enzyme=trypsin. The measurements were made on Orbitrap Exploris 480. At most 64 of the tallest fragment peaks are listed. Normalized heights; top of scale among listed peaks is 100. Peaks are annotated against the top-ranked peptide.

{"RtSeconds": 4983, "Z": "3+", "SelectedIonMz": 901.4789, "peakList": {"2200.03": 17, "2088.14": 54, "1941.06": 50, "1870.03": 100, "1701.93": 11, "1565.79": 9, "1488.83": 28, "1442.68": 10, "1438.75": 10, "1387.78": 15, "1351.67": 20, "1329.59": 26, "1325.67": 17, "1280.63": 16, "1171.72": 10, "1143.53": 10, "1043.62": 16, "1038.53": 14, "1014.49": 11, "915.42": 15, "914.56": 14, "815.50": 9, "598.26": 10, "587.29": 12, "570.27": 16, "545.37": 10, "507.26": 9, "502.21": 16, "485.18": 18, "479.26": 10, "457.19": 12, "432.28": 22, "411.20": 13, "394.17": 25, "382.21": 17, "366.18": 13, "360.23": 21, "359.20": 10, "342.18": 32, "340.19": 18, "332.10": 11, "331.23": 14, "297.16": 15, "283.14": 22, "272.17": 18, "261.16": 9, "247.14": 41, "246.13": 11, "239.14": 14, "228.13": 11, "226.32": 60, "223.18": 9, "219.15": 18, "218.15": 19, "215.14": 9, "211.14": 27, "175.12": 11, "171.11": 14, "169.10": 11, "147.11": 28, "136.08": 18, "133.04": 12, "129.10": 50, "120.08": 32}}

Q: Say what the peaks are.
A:
120.08	imm F
129.10	y1-H2O
133.04	imm C(cam)
147.11	y1
169.10	AP internal
171.11	b2
215.14	LT internal
218.15	y2
228.13	b3
261.16	IF internal
283.14	PAN internal
331.23	y3
332.10	GNC(cam) internal
342.18	b4
382.21	PANV internal
432.28	y4
485.18	b5-NH3
502.21	b5
545.37	y5
598.26	b6-NH3
815.50	y8
914.56	y9
1043.62	y10
1387.78	y13
1488.83	y14
1701.93	y16
1870.03	y18
1941.06	y19
2088.14	y20

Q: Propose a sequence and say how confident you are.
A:
* LGGNC(cam)IFAPANVTSEKEVQAALTLAK: 99%